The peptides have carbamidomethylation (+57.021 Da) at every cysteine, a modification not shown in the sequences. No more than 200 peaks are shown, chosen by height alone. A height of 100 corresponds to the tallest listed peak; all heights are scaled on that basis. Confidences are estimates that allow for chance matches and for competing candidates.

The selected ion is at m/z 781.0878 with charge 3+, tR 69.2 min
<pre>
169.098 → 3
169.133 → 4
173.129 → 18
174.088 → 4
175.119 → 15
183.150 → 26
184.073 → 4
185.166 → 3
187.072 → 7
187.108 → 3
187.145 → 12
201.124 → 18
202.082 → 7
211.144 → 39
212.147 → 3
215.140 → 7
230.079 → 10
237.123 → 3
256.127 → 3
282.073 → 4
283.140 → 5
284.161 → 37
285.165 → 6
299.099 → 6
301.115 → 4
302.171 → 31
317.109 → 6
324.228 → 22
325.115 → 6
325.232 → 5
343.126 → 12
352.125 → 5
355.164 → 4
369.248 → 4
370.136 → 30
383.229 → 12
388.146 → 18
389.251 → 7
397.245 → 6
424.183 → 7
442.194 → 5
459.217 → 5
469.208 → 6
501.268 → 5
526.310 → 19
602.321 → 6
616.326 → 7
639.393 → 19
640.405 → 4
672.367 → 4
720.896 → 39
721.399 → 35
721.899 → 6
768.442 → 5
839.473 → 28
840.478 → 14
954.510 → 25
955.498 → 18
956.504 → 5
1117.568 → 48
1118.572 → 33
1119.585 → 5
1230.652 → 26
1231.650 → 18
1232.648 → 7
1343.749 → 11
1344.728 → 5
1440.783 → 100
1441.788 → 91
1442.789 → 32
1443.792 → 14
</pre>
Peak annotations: 175.119 (y1), 389.251 (y3), 526.310 (y4), 639.393 (y5), 768.442 (y6), 839.473 (y7), 954.510 (y8), 1117.568 (y9), 1230.652 (y10), 1343.749 (y11), 672.367 (y11^2), 1440.783 (y12), 720.896 (y12^2), 187.072 (b2), 301.115 (b3), 388.146 (b4), 370.136 (b4-H2O), 469.208 (b5-H2O), 169.098 (int SV-H2O), 173.129 (int SL-CO), 174.088 (int NS-CO), 183.150 (int IP-CO), 184.073 (int NS-H2O), 187.108 (int SV), 187.145 (int LT-CO), 201.124 (int SL), 202.082 (int NS), 211.144 (int IP), 215.140 (int LT), 230.079 (int DN), 284.161 (int SLT-H2O), 299.099 (int DNS-H2O), 302.171 (int SLT), 317.109 (int DNS), 324.228 (int IPL), 602.321 (int PLLYD), 212.147 (int IP isotope), 285.165 (int SLT-H2O isotope), 325.232 (int IPL isotope), 721.399 (y12^2 isotope), 721.899 (y12^2 2nd isotope), 840.478 (y7 isotope), 1118.572 (y9 isotope), 1119.585 (y9 2nd isotope), 1231.650 (y10 isotope), 1232.648 (y10 2nd isotope), 1441.788 (y12 isotope), 1442.789 (y12 2nd isotope), 1443.792 (y12 3rd isotope)
Leading candidate: ADNSVSLTIPLLYDAELHLTR (firm)
Precursor mass error: +3.9 ppm; Explained intensity: 88%; Backbone bonds with an ion: 14 of 20; Source protein: Integrin alpha-2 (Itga2, Q62469); Protein positions: 919-939; Species: Mus musculus; Stretches of unproven order: A1-D2, V5-I9, L19-T20

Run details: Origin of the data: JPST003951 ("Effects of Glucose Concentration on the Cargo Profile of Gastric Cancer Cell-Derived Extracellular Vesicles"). The origin of the sample is Mus musculus. EVs isolated from conditioned media of GAN-KP cells; proteins analysed by LC-MS/MS on a Q Exactive and searched against SwissProt Mus musculus. Recorded for this sample: strain: GAN-KP gastric cancer cells; material: extracellular vesicles from conditioned medium. Protein cleavage by trypsin. The data come from Q Exactive.